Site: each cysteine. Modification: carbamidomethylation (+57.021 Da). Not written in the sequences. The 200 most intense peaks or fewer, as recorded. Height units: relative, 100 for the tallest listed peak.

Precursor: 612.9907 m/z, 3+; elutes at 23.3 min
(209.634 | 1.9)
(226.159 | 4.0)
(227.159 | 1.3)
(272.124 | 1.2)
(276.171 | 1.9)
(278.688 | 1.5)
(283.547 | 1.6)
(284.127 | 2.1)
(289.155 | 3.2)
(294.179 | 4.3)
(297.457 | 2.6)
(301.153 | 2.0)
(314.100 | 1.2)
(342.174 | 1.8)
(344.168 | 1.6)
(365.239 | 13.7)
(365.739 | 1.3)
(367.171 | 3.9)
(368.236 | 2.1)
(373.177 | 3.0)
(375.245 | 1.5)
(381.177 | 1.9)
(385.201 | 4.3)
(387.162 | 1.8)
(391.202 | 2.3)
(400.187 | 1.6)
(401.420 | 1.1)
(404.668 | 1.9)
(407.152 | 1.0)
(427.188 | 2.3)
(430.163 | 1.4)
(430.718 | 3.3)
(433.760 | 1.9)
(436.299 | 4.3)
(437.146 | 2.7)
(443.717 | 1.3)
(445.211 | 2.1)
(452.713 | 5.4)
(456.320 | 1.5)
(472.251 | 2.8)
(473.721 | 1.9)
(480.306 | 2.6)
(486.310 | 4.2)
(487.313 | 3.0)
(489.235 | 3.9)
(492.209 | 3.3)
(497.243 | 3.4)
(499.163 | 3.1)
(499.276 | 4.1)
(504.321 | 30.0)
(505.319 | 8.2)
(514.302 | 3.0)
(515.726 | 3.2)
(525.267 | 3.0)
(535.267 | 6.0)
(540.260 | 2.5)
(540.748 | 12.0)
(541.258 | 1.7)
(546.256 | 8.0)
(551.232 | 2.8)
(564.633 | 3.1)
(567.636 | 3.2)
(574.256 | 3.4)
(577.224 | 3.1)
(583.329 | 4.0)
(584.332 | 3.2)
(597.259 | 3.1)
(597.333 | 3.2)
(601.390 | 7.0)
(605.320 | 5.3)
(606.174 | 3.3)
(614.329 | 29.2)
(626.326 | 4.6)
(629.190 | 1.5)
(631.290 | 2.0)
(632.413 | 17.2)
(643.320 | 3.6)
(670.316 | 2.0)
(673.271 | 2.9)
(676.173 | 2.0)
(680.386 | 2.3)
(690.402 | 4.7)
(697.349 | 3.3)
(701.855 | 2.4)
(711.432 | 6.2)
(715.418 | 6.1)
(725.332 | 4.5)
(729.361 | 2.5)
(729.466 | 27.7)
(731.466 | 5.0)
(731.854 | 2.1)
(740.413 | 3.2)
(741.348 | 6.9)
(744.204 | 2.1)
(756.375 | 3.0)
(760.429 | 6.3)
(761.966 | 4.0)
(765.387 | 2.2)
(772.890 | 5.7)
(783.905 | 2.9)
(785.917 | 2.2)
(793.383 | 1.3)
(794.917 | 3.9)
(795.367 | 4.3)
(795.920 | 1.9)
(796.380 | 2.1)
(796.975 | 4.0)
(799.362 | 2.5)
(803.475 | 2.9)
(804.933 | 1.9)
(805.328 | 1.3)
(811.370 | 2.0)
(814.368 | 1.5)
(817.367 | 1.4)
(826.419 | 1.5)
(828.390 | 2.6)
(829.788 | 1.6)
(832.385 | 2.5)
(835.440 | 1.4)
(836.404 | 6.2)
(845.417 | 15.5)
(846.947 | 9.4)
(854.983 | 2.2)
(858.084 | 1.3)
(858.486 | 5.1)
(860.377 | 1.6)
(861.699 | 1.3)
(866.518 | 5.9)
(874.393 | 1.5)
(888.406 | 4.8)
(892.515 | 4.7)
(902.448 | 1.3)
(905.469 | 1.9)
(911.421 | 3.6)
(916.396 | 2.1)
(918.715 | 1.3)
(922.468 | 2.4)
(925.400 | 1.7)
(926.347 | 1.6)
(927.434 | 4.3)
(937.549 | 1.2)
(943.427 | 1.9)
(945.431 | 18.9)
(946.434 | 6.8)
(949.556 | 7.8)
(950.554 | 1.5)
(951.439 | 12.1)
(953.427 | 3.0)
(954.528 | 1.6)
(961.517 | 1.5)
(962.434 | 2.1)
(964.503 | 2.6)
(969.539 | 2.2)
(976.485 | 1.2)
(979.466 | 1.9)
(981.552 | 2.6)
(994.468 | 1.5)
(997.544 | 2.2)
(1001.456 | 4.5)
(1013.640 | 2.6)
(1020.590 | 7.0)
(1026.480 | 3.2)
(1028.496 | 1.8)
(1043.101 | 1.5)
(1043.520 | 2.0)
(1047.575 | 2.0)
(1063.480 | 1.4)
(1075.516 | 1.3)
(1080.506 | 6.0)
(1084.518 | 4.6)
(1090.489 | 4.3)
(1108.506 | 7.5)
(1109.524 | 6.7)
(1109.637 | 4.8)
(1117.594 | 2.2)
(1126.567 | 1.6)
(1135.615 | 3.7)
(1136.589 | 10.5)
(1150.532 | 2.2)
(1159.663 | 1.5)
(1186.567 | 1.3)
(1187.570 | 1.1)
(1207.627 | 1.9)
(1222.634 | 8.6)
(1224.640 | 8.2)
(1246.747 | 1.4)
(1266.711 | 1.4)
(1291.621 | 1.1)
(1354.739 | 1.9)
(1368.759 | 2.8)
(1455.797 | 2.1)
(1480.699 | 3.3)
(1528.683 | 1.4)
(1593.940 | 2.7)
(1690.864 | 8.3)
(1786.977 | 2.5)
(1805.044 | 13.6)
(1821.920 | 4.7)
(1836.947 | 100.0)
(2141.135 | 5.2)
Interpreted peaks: y2+ 294.179, y4+ 504.321, y5+ 632.413, y6+ 729.466, y6++ 365.239, y7+ 892.515, y8+ 949.556, y9+ 1020.590, y10+ 1135.615, y14++ 794.917, b5+ 574.256, b7+ 817.367, b8+ 888.406, b9+ 945.431, b10+ 1108.506, b15+ 1690.864, y2-H2O+ 276.171, y4-H2O+ 486.310, y10-H2O+ 1117.594, y12-NH3++ 680.386, y14-H2O++ 785.917, b7-H2O+ 799.362, b7-H2O++ 400.187, b9-H2O+ 927.434, b10-H2O+ 1090.489, a5+ 546.256, a10+ 1080.506, precursor+ 1836.947, int(TN[Ammonia-loss]D) 314.100, y6++ isotope 365.739, b9+ isotope 946.434, y8+ isotope 950.554
Candidate sequences:
1) FTN[Ammonia-loss]DIKDAGYPKPIFK	moderate, 70%
Observed mass: 1835.950 Da

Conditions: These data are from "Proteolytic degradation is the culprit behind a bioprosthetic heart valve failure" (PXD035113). Species of origin: Homo sapiens. Leaflet tissue homogenised in T-PER with protease inhibitors, acetone precipitation, urea, DTT/iodoacetamide, trypsin digestion, C18 ZipTip desalting; nanoUHPLC C18 (Bruker Fifteen column), timsTOF Pro DDA-PASEF, positive mode. The proteins had been digested by trypsin.